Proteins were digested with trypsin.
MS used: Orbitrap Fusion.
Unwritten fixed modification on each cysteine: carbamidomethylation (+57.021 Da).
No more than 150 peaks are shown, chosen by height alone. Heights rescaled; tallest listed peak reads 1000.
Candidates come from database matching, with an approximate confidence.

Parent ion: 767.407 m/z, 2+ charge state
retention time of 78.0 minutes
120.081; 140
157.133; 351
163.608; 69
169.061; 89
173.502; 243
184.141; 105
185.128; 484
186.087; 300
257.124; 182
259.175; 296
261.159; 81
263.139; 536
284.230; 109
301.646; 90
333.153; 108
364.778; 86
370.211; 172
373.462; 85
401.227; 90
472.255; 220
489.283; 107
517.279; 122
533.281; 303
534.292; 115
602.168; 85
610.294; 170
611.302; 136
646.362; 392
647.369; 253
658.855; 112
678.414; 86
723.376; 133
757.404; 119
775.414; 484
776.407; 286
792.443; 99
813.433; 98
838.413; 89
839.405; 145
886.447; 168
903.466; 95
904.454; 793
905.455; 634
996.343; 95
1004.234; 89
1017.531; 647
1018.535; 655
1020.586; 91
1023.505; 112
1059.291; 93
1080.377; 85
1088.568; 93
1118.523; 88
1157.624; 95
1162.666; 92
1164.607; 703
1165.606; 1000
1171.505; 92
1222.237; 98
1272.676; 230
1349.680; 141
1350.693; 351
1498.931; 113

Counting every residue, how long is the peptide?
The peptide is 13 residues long.

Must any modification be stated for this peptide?
The answer is no.

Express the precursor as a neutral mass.
The value is 1532.799 Da, the product of (m/z − 1.00728) and 2.

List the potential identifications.
LAGQFLEELRNPF (99%)

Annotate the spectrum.
120.08 → imm(F)
157.13 → a(2)
185.13 → b(2)
186.09 → internal GQ
257.12 → internal AGQ
261.16 → internal FL
263.14 → y(2)
333.15 → internal GQF
370.21 → b(4)
489.28 → a(5)
517.28 → b(5)
533.28 → y(4)
646.36 → y(5)
647.37 → y(5) M+1
757.40 → y(6)-H2O
775.41 → y(6)
886.45 → y(7)-H2O
904.45 → y(7)
905.46 → y(7) M+1
1017.53 → y(8)
1018.54 → y(8) M+1
1157.62 → b(10)
1164.61 → y(9)
1165.61 → y(9) M+1
1349.68 → y(11)
1350.69 → b(12)-H2O